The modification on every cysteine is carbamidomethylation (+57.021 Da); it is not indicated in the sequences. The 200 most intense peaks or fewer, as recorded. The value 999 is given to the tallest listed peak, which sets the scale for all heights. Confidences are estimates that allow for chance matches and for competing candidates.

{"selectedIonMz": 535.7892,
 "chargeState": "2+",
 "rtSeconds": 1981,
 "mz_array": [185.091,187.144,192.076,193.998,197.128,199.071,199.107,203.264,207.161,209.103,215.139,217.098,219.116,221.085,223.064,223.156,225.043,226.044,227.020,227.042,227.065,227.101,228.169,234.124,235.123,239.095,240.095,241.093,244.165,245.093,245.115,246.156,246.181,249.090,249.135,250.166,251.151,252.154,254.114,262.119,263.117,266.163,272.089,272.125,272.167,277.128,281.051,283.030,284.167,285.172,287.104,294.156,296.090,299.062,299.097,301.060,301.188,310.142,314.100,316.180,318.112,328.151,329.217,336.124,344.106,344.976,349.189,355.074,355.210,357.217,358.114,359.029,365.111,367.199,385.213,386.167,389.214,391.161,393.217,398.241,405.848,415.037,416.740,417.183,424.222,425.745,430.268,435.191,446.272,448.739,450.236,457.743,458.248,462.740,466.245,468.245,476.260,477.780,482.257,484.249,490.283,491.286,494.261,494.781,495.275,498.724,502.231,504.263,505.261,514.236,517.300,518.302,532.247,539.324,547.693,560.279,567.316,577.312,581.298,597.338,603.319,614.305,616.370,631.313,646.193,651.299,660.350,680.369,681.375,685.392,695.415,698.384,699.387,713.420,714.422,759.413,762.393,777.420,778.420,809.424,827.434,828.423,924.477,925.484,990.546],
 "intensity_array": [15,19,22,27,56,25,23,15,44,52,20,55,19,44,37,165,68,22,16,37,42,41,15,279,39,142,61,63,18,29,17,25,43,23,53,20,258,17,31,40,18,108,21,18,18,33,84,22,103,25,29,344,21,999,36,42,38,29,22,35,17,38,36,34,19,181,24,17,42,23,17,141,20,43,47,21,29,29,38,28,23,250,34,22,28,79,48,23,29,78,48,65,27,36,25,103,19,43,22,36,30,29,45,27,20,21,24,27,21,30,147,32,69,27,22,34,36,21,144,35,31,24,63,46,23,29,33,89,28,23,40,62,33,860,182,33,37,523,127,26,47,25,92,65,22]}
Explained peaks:
mz,ion
228.169,y2-H2O
246.181,y2
266.163,a2
294.156,b2
318.112,int STM(+15.99)-H2O
329.217,y3-CH4SO
336.124,int STM(+15.99)
357.217,y7-CH4SO++
389.214,y7++
393.217,y3
425.745,y8-CH4SO++
430.268,y4-CH4SO
435.191,int VSTM(+15.99)
448.739,y8-H2O++
457.743,y8++
458.248,y8++ M+1
462.740,b8++
476.260,y4-H2O
490.283,b4
494.261,y4
517.300,y5-CH4SO
518.302,y5-CH4SO M+1
532.247,int PVSTM(+15.99)
577.312,b5
581.298,y5
616.370,y6-CH4SO
631.313,int PVSTM(+15.99)V
660.350,b6-H2O
680.369,y6
681.375,y6 M+1
713.420,y7-CH4SO
714.422,y7-CH4SO M+1
759.413,y7-H2O
777.420,y7
778.420,y7 M+1
924.477,b8
925.484,b8 M+1
Peptide call: (+43.01)-IHPVSTM(+15.99)VK - probable
Mass error: +4.5 ppm | Protein match: L-lactate dehydrogenase B chain (LDHB, P07195) | Taxon: Homo sapiens | Measured neutral mass: 1069.564 Da

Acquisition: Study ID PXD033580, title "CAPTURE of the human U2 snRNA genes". Sample from Homo sapiens. Conditions of this sample: strain: HEK293 stably expressing dCas9BAP and BirA; material: crosslinked chromatin; treatment: no guide (dCas9 alone); extract: streptavidin pull-down of biotinylated dCas9 (CAPTURE). The proteins were cleaved with trypsin. The fragmentation method was HCD, and the measurements were made on Q Exactive.